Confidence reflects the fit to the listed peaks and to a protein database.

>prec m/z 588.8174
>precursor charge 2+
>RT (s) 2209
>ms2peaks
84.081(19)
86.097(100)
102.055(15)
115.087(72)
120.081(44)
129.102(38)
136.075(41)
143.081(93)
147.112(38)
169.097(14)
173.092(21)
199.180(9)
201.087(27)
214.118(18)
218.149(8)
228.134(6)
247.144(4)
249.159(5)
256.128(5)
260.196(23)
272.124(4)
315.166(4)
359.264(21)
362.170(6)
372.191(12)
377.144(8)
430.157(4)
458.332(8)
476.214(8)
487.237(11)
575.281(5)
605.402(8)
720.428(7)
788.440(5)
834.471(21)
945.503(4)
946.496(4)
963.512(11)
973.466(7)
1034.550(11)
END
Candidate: AAAENDFVVLK
Posterior probability: 0.99
Modifications: none; Elemental formula: C53H85N13O17; Theoretical neutral mass: 1175.6186 Da; Explained intensity: 82%; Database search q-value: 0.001; Protein: KRT4 protein (KRT4, A4IFP2); Taxon: Bos taurus; Order not fixed by the main ion series: none
Peak assignments:
84.081 imm(K-NH3)
86.097 imm(L/I)
102.055 imm(E)
115.087 a2+
120.081 imm(F)
129.102 y1-H2O+
143.081 b2+
147.112 y1+
173.092 int. AE-CO
201.087 int. AE
214.118 b3+
247.144 int. FV
260.196 y2+
272.124 int. AAE
359.264 y3+
362.170 int. DFV
377.144 int. NDF
430.157 int. AEND
458.332 y4+
476.214 int. NDFV
605.402 y5+
720.428 y6+
834.471 y7+
945.503 y8-H2O+
963.512 y8+
1034.550 y9+

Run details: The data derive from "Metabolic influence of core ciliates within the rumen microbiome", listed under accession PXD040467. The sample derives from Bos taurus. Genome-centric metaproteomics of rumen fluid from lactating dairy cows and goats fed a control hay/concentrate diet or a diet supplemented with corn oil and wheat starch, which lowers methane emission. The study asks what metabolic niches rumen ciliate protozoa occupy relative to bacteria and how diet shifts them; an independent bull feeding dataset was used for validation. Experimental condition: material: rumen fluid; extract: SDS lysate, in-gel tryptic digest. Enzymatic digestion was performed using trypsin. Which instrument? Q Exactive HF.